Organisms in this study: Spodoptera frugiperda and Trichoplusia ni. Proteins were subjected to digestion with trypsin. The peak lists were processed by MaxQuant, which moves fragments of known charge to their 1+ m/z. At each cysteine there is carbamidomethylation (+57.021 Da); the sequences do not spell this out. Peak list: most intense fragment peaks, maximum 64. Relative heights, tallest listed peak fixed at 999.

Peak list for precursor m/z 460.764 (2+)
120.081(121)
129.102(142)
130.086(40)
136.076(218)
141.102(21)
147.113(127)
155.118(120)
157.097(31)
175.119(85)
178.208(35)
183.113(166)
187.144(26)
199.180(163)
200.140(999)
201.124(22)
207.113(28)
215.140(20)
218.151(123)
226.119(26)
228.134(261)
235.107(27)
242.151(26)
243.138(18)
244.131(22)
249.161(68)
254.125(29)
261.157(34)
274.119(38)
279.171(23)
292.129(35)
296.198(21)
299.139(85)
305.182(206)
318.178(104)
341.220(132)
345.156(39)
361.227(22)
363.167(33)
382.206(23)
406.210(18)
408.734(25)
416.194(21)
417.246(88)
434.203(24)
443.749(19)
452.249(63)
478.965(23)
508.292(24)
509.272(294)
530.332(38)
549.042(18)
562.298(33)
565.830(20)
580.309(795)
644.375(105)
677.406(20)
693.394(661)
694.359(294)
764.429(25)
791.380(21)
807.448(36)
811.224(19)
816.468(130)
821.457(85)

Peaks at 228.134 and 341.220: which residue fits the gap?
gap=113.086; residue=leucine or isoleucine (L/I); residue mass=113.084

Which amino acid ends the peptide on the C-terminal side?
K (lysine).

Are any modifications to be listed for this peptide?
Negative.

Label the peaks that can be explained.
y1 = 147.113, y2 = 218.151, y3 = 305.182, y4 = 452.249, y5 = 509.272, y6 = 580.309, y7 = 693.394, b2 = 228.134, b3 = 341.220, y1-H2O = 129.102, y1-NH3 = 130.086, y2-NH3 = 201.124, y6-H2O = 562.298, a2 = 200.140, internal FS-CO = 207.113, internal FS = 235.107, internal IAG = 242.151, internal GFS-H2O = 274.119, internal GFS = 292.129, internal AGFS = 363.167, imm F = 120.081

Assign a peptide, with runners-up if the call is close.
1. NLIAGFSAK: near certain, 99%

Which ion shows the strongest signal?
m/z 200.140 is due to a2, that is, the first 2 residues (NL), charge 1+, minus CO.

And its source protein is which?
SWI/SNF-related matrix-associated actin-dependent regulator of chromatin subfamily A containing DEAD/H box 1 homolog (LOC113501741, A0A7E5WDG9, Trichoplusia ni), residues 607 to 615.